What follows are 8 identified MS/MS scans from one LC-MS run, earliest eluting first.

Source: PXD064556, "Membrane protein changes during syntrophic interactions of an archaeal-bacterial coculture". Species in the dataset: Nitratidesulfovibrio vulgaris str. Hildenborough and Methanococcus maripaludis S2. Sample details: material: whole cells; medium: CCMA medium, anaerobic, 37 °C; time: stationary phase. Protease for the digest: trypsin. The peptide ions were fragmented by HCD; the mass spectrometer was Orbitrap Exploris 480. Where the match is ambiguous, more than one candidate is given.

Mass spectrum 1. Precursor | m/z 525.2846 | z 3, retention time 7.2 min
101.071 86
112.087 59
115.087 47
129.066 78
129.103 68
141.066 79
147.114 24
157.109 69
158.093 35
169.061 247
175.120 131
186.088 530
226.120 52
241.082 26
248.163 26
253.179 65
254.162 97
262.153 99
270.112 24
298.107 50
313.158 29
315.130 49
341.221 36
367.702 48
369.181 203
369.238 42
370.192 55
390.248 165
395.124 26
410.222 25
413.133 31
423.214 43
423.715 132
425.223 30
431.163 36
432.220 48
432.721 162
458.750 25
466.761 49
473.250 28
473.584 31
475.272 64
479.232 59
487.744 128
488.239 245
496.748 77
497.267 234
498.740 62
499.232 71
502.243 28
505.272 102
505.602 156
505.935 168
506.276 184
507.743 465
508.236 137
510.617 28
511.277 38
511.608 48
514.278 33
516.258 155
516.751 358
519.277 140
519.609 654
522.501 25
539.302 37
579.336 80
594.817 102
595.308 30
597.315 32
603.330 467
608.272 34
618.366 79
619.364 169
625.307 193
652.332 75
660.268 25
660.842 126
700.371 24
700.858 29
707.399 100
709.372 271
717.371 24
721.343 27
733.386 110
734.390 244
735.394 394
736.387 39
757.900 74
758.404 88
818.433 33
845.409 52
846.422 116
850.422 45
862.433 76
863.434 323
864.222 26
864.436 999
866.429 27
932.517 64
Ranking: {"RPDQQPQQARPPR": "99%"}
Mods: none | Monoisotopic mass: 1572.8233 Da | Error: +5.5 ppm | Matched intensity: 32% | From protein: PSP1 C-terminal domain-containing protein (DVU_2057, Q72AE0) | Protein positions: 269-281 | Stretches of unproven order: P6-Q7, Q8-P12
Explained peaks: [(519.609, "prec-NH3(3+)"), (603.330, "y10(2+)"), (516.751, "b9-NH3(2+)"), (709.372, "y12(2+)"), (625.307, "b5"), (516.258, "b9-H2O(2+)"), (519.277, "prec-H2O(3+)"), (175.120, "y1"), (660.842, "y11(2+)"), (594.817, "y10-NH3(2+)"), (707.399, "y6-NH3"), (254.162, "b2"), (101.071, "Q immonium"), (579.336, "y5-NH3"), (652.332, "y11-NH3(2+)"), (157.109, "y1-H2O"), (475.272, "y8(2+)"), (932.517, "y8-NH3"), (112.087, "R-NH3 immonium"), (466.761, "y8-NH3(2+)"), (850.422, "b7"), (539.302, "y9(2+)"), (158.093, "y1-NH3"), (597.315, "a5"), (473.584, "y12(3+) M+1"), (313.158, "b5(2+)"), (700.858, "y12-NH3(2+)"), (473.250, "y12(3+)"), (700.371, "b12(2+)")]
Likely co-fragmented peptide: GQEDLDKSR, 2+, precursor 524.26. Ions: b2 186.088, y2 262.153, b3 315.130, y3 390.248, y4 505.272, y6 733.386, y7 862.433

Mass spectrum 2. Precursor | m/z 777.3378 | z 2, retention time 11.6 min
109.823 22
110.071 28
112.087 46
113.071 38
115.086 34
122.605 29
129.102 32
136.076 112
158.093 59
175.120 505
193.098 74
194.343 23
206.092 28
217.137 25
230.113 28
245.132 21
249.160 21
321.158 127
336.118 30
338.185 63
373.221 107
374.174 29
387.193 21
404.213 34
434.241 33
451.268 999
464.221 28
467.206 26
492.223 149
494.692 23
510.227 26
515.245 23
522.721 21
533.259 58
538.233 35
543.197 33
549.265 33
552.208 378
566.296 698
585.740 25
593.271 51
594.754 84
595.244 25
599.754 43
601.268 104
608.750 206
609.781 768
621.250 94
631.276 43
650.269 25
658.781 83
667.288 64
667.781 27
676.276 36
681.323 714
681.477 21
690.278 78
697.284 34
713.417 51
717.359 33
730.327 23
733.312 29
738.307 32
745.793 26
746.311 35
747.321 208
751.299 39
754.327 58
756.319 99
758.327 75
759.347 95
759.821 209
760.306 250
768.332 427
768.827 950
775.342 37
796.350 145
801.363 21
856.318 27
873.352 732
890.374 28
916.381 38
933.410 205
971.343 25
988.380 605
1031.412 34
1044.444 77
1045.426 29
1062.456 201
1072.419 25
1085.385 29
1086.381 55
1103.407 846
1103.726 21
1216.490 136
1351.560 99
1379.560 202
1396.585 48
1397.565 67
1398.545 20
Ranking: {"GYDREHDDDLYR": "99%"}
Mods: none | Monoisotopic mass: 1552.6542 Da | Error: +4.4 ppm | Matched intensity: 79% | From protein: Uncharacterized protein (DVU_3117, Q726J0) | Protein positions: 135-146 | Stretches of unproven order: G1-Y2
Explained peaks: [(451.268, "y3"), (768.827, "prec-NH3(2+)"), (1103.407, "b9"), (609.781, "y9(2+)"), (873.352, "b7"), (681.323, "y5"), (566.296, "y4"), (988.380, "b8"), (175.120, "y1"), (768.332, "prec-H2O(2+)"), (552.208, "b9(2+)"), (608.750, "b10(2+)"), (933.410, "y7"), (1379.560, "b11"), (1062.456, "y8"), (492.223, "b4"), (796.350, "y6"), (1216.490, "b10"), (321.158, "y2-NH3"), (136.076, "Y immonium"), (601.268, "y9-NH3(2+)"), (1351.560, "a11"), (658.781, "y10-NH3(2+)"), (690.278, "b11(2+)"), (1044.444, "y8-H2O"), (758.327, "b6"), (193.098, "a2"), (667.288, "y10(2+)"), (338.185, "y2"), (158.093, "y1-NH3"), (1086.381, "b9-NH3"), (112.087, "R-NH3 immonium"), (916.381, "y7-NH3"), (434.241, "y3-NH3"), (543.197, "b9-H2O(2+)"), (549.265, "y4-NH3"), (336.118, "b3"), (1045.426, "y8-NH3"), (110.071, "H immonium"), (856.318, "b7-NH3"), (467.206, "y7(2+)"), (730.327, "a6"), (494.692, "b8(2+)"), (522.721, "y8-H2O(2+)")]

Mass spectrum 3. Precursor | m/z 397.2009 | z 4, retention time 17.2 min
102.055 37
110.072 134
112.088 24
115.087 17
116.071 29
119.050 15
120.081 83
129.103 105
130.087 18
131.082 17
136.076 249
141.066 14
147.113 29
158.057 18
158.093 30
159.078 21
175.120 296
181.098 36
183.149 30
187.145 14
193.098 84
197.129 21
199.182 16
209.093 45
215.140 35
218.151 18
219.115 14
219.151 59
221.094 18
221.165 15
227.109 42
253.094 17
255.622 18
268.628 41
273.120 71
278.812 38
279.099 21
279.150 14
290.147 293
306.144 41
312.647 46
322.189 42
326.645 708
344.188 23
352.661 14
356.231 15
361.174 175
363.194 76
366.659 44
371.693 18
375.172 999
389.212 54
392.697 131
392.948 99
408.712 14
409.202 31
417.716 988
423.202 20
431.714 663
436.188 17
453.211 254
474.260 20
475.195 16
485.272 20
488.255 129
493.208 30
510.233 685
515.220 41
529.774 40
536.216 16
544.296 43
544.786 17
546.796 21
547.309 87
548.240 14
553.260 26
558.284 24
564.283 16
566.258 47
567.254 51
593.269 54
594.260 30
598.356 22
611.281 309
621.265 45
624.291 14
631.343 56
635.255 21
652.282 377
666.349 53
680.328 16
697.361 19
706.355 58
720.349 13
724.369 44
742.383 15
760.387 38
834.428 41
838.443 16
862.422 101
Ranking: {"HDRENPLLTGYDR": "99%"}
Mods: none | Monoisotopic mass: 1584.7645 Da | Error: +6.3 ppm | Matched intensity: 69% | From protein: Phosphomethylpyrimidine synthase (thiC, Q72C73) | Protein positions: 200-212 | Stretches of unproven order: H1-D2, R3-N5
Explained peaks: [(375.172, "b6(2+)"), (326.645, "b5(2+)"), (510.233, "y4"), (431.714, "b7(2+)"), (652.282, "b5"), (611.281, "y5"), (175.120, "y1"), (290.147, "y2"), (453.211, "y3"), (136.076, "Y immonium"), (110.072, "H immonium"), (392.697, "prec-H2O(4+)"), (488.255, "b8(2+)"), (862.422, "b7"), (392.948, "prec-NH3(4+)"), (193.098, "internal GY-CO"), (273.120, "y2-NH3"), (706.355, "y6-H2O"), (593.269, "y5-H2O"), (724.369, "y6"), (366.659, "b6-NH3(2+)"), (227.109, "y3(2+)"), (306.144, "y5(2+)"), (515.220, "internal DREN"), (834.428, "a7"), (529.774, "b9-H2O(2+)"), (102.055, "E immonium"), (215.140, "internal LT"), (493.208, "y4-NH3"), (158.093, "y1-NH3"), (594.260, "y5-NH3"), (558.284, "b10-H2O(2+)"), (112.088, "R-NH3 immonium"), (159.078, "internal TG"), (279.099, "internal YD"), (635.255, "b5-NH3"), (197.129, "internal LT-H2O"), (423.202, "b7-NH3(2+)"), (255.622, "y4(2+)"), (221.094, "internal GY"), (131.082, "internal TG-CO"), (436.188, "y3-NH3"), (253.094, "b2"), (141.066, "internal TG-H2O"), (187.145, "internal LT-CO"), (624.291, "a5")]

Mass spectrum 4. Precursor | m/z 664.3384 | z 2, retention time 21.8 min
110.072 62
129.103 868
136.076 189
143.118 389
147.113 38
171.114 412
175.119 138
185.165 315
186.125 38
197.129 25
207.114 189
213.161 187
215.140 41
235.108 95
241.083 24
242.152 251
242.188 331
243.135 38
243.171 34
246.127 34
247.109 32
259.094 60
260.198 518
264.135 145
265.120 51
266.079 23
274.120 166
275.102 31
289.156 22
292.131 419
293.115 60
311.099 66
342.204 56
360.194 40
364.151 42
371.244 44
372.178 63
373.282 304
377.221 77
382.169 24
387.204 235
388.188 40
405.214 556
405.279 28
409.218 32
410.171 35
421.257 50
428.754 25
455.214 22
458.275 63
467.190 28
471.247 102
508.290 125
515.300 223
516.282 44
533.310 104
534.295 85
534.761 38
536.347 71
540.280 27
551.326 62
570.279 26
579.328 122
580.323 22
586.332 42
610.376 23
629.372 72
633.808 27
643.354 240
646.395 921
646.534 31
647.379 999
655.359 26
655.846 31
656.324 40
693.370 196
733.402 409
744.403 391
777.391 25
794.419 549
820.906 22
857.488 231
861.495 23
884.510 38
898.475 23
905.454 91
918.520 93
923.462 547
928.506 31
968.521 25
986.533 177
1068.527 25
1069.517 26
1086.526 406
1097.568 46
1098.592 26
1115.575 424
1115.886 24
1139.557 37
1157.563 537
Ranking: {"AVAYETNASFVR": "99%"}
Mods: none | Monoisotopic mass: 1326.6568 Da | Error: +4.1 ppm | Matched intensity: 34% | From protein: Proteasome-activating nucleotidase (pan, Q6LWR0) | Protein positions: 201-212 | Stretches of unproven order: A1-V2, F10-V11
Explained peaks: [(405.214, "b4"), (794.419, "y7"), (923.462, "y8"), (1157.563, "y10"), (171.114, "b2"), (1086.526, "y9"), (143.118, "a2"), (242.152, "b3"), (387.204, "b4-H2O"), (693.370, "y6"), (136.076, "Y immonium"), (175.119, "y1"), (508.290, "y4"), (579.328, "y5"), (905.454, "y8-H2O"), (377.221, "a4"), (421.257, "y3"), (364.151, "internal AYE"), (534.761, "y9-H2O(2+)"), (1139.557, "y10-H2O"), (570.279, "y10-H2O(2+)"), (777.391, "y7-NH3")]
Likely co-fragmented peptide: VIEELTGQSPVR, 2+, precursor 664.36. Ions: b2 213.161, b3 342.204, y3 371.244, y4 458.275, b4 471.247, y5 586.332, y6 643.354, y7 744.403, y8 857.488, y9 986.533, y10 1115.575

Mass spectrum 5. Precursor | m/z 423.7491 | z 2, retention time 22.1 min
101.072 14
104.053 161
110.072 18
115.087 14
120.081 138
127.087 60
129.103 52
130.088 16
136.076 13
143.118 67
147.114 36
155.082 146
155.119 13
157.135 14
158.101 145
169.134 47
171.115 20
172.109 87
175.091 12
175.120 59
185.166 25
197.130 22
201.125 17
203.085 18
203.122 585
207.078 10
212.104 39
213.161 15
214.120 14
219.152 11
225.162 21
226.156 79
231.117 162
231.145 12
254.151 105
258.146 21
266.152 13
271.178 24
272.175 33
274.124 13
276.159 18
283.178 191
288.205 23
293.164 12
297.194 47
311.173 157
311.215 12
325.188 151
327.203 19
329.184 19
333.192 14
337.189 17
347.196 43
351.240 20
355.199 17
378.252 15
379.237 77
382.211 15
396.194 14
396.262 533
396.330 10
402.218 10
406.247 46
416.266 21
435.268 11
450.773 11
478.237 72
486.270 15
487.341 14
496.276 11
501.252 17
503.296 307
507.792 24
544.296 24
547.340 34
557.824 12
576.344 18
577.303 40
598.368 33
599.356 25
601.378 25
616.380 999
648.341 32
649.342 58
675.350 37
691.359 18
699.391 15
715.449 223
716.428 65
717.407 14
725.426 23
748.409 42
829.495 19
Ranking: {"MVLSQLR": "99%"}
Mods: none | Monoisotopic mass: 845.4793 Da | Error: +5.1 ppm | Matched intensity: 47% | From protein: Sensory box/GGDEF domain/EAL domain protein (DVU_3064, Q726P2) | Protein positions: 142-148 | Stretches of unproven order: none
Explained peaks: [(616.380, "y5"), (203.122, "a2"), (503.296, "y4"), (715.449, "y6"), (231.117, "b2"), (104.053, "M immonium"), (311.173, "internal LSQ-H2O"), (175.120, "y1"), (598.368, "y5-H2O"), (185.166, "internal VL-CO"), (599.356, "y5-NH3"), (271.178, "y2-NH3"), (288.205, "y2"), (416.266, "y3"), (329.184, "internal LSQ"), (201.125, "internal LS"), (486.270, "y4-NH3"), (213.161, "internal VL"), (101.072, "Q immonium")]
Likely co-fragmented peptide: AKAMAAFVMAEK, 3+, precursor 423.23. Ions: y1 147.114, y2 276.159, y3 347.196, b4 402.218, y4 478.237, b6 544.296, y5 577.303, b7 691.359

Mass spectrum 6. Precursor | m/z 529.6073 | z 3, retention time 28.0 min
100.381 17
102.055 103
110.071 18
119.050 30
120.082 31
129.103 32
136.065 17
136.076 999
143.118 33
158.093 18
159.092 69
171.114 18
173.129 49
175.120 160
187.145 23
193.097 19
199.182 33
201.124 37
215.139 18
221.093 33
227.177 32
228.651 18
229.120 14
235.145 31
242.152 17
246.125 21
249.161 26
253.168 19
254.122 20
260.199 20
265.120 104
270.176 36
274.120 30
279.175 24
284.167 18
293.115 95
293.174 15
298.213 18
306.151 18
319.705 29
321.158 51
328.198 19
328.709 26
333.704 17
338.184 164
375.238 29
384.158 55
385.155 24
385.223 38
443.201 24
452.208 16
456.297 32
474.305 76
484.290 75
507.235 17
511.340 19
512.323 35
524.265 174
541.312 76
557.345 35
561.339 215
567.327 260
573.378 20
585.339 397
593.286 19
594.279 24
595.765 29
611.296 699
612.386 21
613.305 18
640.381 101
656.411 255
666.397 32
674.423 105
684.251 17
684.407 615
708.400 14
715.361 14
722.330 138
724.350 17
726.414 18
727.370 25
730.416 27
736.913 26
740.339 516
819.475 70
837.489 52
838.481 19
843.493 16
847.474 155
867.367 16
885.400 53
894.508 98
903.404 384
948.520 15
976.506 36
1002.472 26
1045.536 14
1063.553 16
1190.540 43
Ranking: {"LRDVTVYESWYR": "99%"}
Mods: none | Monoisotopic mass: 1585.7889 Da | Error: +7.0 ppm | Matched intensity: 77% | From protein: N-acetyl-gamma-glutamyl-phosphate reductase (argC, Q72ES7) | Protein positions: 108-119 | Stretches of unproven order: L1-D3
Explained peaks: [(136.076, "Y immonium"), (611.296, "y4"), (684.407, "b6"), (740.339, "y5"), (585.339, "b5"), (903.404, "y6"), (567.327, "b5-H2O"), (656.411, "a6"), (524.265, "y3"), (338.184, "y2"), (175.120, "y1"), (847.474, "b7"), (722.330, "y5-H2O"), (265.120, "internal YE-CO"), (102.055, "E immonium"), (293.115, "internal YE"), (484.290, "b4"), (819.475, "a7"), (159.092, "W immonium"), (885.400, "y6-H2O"), (321.158, "y2-NH3"), (173.129, "internal VT-CO"), (385.223, "b3"), (201.124, "internal VT"), (976.506, "b8"), (557.345, "a5"), (666.397, "b6-H2O"), (456.297, "a4"), (274.120, "internal SW"), (1002.472, "y7"), (443.201, "y6-H2O(2+)"), (246.125, "internal SW-CO"), (254.122, "y3-NH3(2+)"), (253.168, "b2-NH3"), (593.286, "y4-H2O"), (306.151, "y4(2+)"), (284.167, "b5-H2O(2+)"), (158.093, "y1-NH3"), (333.704, "b6-H2O(2+)"), (507.235, "y3-NH3"), (452.208, "y6(2+)"), (1063.553, "b9"), (293.174, "b5(2+)"), (948.520, "a8"), (1045.536, "b9-H2O")]
Likely co-fragmented peptide: YGYISSVLR, 2+, precursor 529.29. Ions: b2 221.093, b3 384.158, y4 474.305, y5 561.339, y6 674.423, y7 837.489, y8 894.508

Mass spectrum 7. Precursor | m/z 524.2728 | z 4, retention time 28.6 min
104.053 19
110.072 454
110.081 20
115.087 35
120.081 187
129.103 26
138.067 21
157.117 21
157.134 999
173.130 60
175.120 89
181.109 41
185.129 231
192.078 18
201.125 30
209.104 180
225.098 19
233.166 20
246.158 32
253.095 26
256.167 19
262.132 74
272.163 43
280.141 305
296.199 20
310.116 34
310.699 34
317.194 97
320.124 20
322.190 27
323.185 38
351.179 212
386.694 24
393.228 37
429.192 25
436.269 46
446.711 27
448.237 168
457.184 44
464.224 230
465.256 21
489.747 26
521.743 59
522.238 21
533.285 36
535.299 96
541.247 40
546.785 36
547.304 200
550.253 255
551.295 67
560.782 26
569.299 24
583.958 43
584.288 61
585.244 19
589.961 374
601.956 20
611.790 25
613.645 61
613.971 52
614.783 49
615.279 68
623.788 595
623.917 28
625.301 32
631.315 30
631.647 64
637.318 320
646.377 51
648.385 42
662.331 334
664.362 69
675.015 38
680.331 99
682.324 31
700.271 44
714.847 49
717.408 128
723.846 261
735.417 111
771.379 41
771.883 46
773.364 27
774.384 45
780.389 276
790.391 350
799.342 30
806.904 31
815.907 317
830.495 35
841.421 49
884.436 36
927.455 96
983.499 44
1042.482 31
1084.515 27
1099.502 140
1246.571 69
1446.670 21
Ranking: {"AIAAHALSIFGDHQDVMAAR": "99%"}
Mods: none | Monoisotopic mass: 2093.0476 Da | Error: +6.9 ppm | Matched intensity: 85% | From protein: Pyruvate:ferredoxin oxidoreductase (poR, Q726T1) | Protein positions: 115-134 | Stretches of unproven order: none
Explained peaks: [(157.134, "a2"), (623.788, "y11(2+)"), (110.072, "H immonium"), (589.961, "y16(3+)"), (790.391, "y7"), (662.331, "y6"), (637.318, "y18(3+)"), (815.907, "y15(2+)"), (280.141, "internal AAH"), (780.389, "y14(2+)"), (723.846, "y13(2+)"), (550.253, "y10(2+)"), (185.129, "b2"), (464.224, "y8(2+)"), (351.179, "internal AAHA"), (547.304, "y5"), (120.081, "F immonium"), (209.104, "internal AH"), (448.237, "y4"), (1099.502, "y10"), (717.408, "b8-H2O"), (735.417, "b8"), (680.331, "y12(2+)"), (317.194, "y3"), (535.299, "b6"), (927.455, "y8"), (175.120, "y1"), (1246.571, "y11"), (615.279, "y11-NH3(2+)"), (613.645, "y17(3+)"), (173.130, "internal LS-CO"), (521.743, "y9(2+)"), (714.847, "y13-H2O(2+)"), (614.783, "y11-H2O(2+)"), (771.883, "y14-NH3(2+)"), (774.384, "b15(2+)"), (457.184, "internal FGDH"), (272.163, "internal ALS"), (648.385, "b7"), (181.109, "internal AH-CO"), (771.379, "y14-H2O(2+)"), (541.247, "y10-H2O(2+)"), (675.015, "y19(3+)"), (393.228, "internal IAAH"), (884.436, "y16(2+)"), (830.495, "b9-H2O"), (310.116, "internal GDH"), (246.158, "y2"), (1042.482, "y9"), (806.904, "y15-H2O(2+)"), (201.125, "internal LS"), (773.364, "y7-NH3"), (322.190, "internal HAL"), (253.095, "internal DH"), (386.694, "y7-H2O(2+)"), (320.124, "internal FGD"), (104.053, "M immonium"), (256.167, "b3"), (225.098, "internal DH-CO")]

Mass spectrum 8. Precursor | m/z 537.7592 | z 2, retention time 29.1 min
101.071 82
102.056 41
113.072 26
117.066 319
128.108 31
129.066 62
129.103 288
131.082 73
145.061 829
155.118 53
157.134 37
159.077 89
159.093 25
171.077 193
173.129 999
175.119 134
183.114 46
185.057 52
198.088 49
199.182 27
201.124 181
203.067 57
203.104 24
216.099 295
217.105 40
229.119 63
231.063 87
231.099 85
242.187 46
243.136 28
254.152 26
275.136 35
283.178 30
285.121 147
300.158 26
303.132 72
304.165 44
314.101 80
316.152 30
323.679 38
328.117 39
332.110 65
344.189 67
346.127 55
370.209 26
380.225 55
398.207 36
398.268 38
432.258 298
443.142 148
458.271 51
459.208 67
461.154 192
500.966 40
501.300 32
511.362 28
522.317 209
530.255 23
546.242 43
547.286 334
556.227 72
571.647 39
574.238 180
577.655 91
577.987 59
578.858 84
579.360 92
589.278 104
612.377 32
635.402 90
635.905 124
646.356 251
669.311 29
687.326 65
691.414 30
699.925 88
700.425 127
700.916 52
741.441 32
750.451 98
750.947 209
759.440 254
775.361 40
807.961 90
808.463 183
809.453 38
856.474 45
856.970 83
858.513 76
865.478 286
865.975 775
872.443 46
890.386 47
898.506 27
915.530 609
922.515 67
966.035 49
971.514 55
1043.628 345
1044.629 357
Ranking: {"ALDWPGMER": "90%"}
Mods: none | Monoisotopic mass: 1073.4964 Da | Error: +6.9 ppm | Matched intensity: 4% | From protein: Phosphomethylpyrimidine synthase (thiC, Q72C73) | Protein positions: 380-388 | Stretches of unproven order: A1-L2, P5-M7
Explained peaks: [(175.119, "y1"), (589.278, "y5"), (890.386, "y7"), (304.165, "y2"), (102.056, "E immonium"), (775.361, "y6"), (157.134, "a2"), (300.158, "b3"), (159.093, "W immonium")]
Likely co-fragmented peptide: SGASIDDTELIKGVLVDKER, 4+, precursor 537.04. Ions: b2 145.061, b3 216.099, b4 303.132, y3 432.258, y4 547.286, y5 646.356, y6 759.440, y7 858.513, y8 915.530, y9 1043.628